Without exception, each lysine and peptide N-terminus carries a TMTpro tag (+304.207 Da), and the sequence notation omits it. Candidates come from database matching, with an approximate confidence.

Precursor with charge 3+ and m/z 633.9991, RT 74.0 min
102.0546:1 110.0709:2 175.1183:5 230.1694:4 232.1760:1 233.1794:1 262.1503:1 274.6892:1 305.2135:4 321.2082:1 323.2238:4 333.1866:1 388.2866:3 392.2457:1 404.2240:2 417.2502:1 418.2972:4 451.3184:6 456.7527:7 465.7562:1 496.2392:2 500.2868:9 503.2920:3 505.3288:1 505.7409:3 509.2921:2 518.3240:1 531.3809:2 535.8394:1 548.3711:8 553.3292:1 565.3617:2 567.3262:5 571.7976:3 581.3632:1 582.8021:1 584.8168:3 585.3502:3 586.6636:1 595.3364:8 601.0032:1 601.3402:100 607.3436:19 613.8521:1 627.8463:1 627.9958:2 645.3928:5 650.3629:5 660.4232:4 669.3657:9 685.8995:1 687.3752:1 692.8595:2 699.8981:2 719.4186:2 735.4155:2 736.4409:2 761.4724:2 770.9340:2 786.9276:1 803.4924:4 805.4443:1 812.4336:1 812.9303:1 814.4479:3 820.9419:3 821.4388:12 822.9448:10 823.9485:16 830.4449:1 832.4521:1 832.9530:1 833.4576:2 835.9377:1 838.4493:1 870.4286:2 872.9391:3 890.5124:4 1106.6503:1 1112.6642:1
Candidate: LLETESRPS[Phospho]VAASR (70%) or LLETES[Phospho]RPSVAASR (25%)
Precursor neutral mass: 1898.975 Da
Assignments, assuming the first: [(102.0546, "imm(E)"), (175.1183, "y1"), (262.1503, "y2"), (305.2135, "cleaved tag"), (333.1866, "y3"), (404.2240, "y4"), (418.2972, "b1"), (456.7527, "y9-H3PO4^2"), (503.2920, "y5"), (505.7409, "y9^2"), (531.3809, "b2"), (567.3262, "b7^2"), (571.7976, "y11-H3PO4^2"), (601.3402, "p-H3PO4^3"), (607.3436, "b8-NH3^2"), (627.9958, "p-H2O^3"), (650.3629, "b9-H3PO4^2"), (660.4232, "b3"), (669.3657, "y7-H3PO4"), (692.8595, "y13-H3PO4^2"), (699.8981, "b10-H3PO4^2"), (735.4155, "b11-H3PO4^2"), (761.4724, "b4"), (770.9340, "b12-H3PO4^2"), (814.4479, "b13-H3PO4^2"), (890.5124, "b5")]

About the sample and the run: Recorded for this sample: fraction: 1. The protease here was trypsin. Fragmented using HCD.